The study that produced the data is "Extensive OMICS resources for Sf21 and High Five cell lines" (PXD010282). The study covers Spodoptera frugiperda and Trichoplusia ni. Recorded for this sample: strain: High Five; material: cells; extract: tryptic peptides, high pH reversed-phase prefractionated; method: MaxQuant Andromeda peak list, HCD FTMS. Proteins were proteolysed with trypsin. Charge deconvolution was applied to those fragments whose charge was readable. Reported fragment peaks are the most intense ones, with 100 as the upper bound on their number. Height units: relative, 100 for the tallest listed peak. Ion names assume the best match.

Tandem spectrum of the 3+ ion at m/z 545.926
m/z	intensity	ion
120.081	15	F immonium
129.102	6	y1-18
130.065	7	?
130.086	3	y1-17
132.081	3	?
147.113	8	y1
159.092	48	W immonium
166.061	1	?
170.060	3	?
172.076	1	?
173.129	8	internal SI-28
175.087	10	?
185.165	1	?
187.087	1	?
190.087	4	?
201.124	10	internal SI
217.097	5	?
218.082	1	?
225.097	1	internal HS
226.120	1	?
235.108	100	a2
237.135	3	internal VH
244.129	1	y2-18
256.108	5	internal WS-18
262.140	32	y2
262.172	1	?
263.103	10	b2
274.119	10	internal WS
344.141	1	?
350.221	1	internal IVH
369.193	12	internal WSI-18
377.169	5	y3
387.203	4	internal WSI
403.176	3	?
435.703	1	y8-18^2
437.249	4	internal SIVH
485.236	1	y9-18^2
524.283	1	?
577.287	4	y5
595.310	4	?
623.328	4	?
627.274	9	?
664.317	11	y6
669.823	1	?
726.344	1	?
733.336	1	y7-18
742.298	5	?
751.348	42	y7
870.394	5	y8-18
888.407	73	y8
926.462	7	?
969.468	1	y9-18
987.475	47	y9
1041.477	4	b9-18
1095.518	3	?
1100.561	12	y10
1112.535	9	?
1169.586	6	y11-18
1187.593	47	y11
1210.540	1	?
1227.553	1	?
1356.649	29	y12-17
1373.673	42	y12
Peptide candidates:
1. DFWSIVHSSSLDDK [almost certain]
Modified residues: none; Molecular formula: C73H106N18O25; Theoretical neutral mass: 1634.7577 Da; Source protein: Ubiquitin-protein ligase E3A (LOC113507639, A0A7E5WZL9); Residues the ladder does not order: D1-F2, S10-L11